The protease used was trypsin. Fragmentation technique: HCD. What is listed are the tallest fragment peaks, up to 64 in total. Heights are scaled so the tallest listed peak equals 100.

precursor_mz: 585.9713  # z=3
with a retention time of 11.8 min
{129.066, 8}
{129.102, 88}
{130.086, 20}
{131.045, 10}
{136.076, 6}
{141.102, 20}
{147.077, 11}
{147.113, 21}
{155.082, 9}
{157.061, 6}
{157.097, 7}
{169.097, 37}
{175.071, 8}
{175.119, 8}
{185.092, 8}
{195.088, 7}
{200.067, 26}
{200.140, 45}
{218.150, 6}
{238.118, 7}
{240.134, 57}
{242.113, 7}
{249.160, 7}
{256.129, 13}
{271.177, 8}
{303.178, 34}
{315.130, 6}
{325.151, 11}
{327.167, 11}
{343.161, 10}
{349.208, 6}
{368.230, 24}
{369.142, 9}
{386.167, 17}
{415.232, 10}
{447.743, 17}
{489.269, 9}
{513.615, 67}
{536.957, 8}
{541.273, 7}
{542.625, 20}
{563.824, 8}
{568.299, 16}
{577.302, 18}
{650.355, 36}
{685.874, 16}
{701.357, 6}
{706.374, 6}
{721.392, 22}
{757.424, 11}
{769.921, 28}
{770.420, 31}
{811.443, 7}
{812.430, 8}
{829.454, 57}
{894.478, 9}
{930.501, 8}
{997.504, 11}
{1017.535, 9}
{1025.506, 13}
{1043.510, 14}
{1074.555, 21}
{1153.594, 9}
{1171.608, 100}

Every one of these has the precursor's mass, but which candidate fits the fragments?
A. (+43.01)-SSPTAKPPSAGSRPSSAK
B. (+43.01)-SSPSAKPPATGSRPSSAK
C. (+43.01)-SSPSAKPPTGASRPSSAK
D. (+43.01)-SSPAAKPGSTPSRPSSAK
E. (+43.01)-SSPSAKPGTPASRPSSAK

Candidate D. The b and y ions that match come to 7 for A, 7 for B, 7 for C, 16 for D and 7 for E.

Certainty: 99%
Identified fragments: [(129.10, "y1-H2O"), (130.09, "y1-NH3"), (131.05, "b1"), (147.11, "y1"), (200.07, "b2-H2O"), (200.14, "y2-H2O"), (218.15, "y2"), (238.12, "int(SPA-H2O)"), (240.13, "int(PAA)"), (242.11, "int(PGS)"), (256.13, "int(SPA)"), (271.18, "int(AAK)"), (315.13, "b3"), (327.17, "int(SPAA)"), (343.16, "int(PGST)"), (368.23, "int(PAAK)"), (386.17, "b4"), (415.23, "y8(2+)"), (489.27, "y5"), (513.62, "y16(3+)"), (542.63, "y17(3+)"), (577.30, "y12-H2O(2+)"), (650.36, "y13(2+)"), (685.87, "y14(2+)"), (721.39, "y15(2+)"), (769.92, "y16(2+)"), (770.42, "y16(2+) M+1"), (811.44, "y8-H2O"), (812.43, "y8-NH3"), (829.45, "y8"), (930.50, "y9"), (1017.54, "y10"), (1074.56, "y11"), (1153.59, "y12-H2O"), (1171.61, "y12")]